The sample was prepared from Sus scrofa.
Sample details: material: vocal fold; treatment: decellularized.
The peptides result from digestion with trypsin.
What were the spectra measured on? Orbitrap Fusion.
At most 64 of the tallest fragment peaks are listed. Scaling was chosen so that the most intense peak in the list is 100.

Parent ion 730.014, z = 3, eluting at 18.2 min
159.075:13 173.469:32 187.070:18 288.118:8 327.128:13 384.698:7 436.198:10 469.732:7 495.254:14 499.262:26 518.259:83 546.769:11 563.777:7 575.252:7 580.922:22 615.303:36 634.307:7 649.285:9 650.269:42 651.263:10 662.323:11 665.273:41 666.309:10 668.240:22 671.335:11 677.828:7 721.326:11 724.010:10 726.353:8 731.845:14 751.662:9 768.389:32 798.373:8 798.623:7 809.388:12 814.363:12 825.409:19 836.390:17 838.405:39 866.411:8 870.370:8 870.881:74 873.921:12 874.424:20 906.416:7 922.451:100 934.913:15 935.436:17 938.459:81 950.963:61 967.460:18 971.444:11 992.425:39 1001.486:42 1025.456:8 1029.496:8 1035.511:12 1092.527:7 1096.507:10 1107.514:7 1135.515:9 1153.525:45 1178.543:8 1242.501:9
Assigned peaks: 671.335 y7+, 768.389 y8+ +P, 384.698 y8++, 825.409 y9+ +G, 938.459 y10+ +P[Oxidation], 469.732 y10++, 1035.511 y11+ +P, 518.259 y11++, 1092.527 y12+ +G, 546.769 y12++, 731.845 y16++, 838.405 y18++ +GR, 873.921 y19++ +A, 922.451 y20++ +P, 950.963 y21++ +G, 634.307 y21+++, 1001.486 y22++ +T, 187.070 b2+ +GE, 288.118 b3+ +T, 726.353 b8+, 1025.456 b11+ +P[Oxidation]GE, 1096.507 b12+ +A, 1153.525 b13+ +G, 666.309 y15-H2O++, 327.128 b4-H2O+, 1135.515 b13-H2O+, 159.075 a2+, 724.010 parent-H2O+++, 874.424 y19++ isotope
Peptide: GETGPAGRP[Oxidation]GEAGPP[Oxidation]GPP[Oxidation]GPAGEK (confidence 0.55) / GETGPAGRP[Oxidation]GEAGPP[Oxidation]GPPGP[Oxidation]AGEK (confidence 0.20)
Positional isomers that this scan does not fully resolve.
Precursor neutral mass: 2187.020 Da